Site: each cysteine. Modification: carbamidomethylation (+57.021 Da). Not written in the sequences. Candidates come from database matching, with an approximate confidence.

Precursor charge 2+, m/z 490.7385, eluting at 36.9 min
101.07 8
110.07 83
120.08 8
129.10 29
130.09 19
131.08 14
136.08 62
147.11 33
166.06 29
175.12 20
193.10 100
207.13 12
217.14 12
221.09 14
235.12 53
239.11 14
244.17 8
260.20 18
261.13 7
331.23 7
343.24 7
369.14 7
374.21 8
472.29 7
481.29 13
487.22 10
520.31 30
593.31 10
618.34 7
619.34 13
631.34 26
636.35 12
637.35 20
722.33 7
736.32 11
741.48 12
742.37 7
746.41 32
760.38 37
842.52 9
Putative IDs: {"GYEGNEALK": "very high, 99%"}
PTMs: none
Molecular formula: C42H65N11O16
Theoretical neutral mass: 979.4611 Da
Matched intensity: 42%
Order not shown by the fragments: G1-Y2, G4-E6
Annotation:
101.07 8 ?
110.07 83 ?
120.08 8 ?
129.10 29 y1-H2O
130.09 19 y1-NH3
131.08 14 ?
136.08 62 immonium Y
147.11 33 y1
166.06 29 ?
175.12 20 ?
193.10 100 a2
207.13 12 ?
217.14 12 ?
221.09 14 b2
235.12 53 ?
239.11 14 ?
244.17 8 ?
260.20 18 y2
261.13 7 ?
331.23 7 y3
343.24 7 ?
369.14 7 ?
374.21 8 ?
472.29 7 ?
481.29 13 ?
487.22 10 ?
520.31 30 ?
593.31 10 ?
618.34 7 ?
619.34 13 ?
631.34 26 y6
636.35 12 ?
637.35 20 ?
722.33 7 ?
736.32 11 ?
741.48 12 ?
742.37 7 y7-H2O
746.41 32 ?
760.38 37 y7
842.52 9 ?

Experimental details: The proteins had been digested by trypsin. For these spectra the fragmentation method was HCD.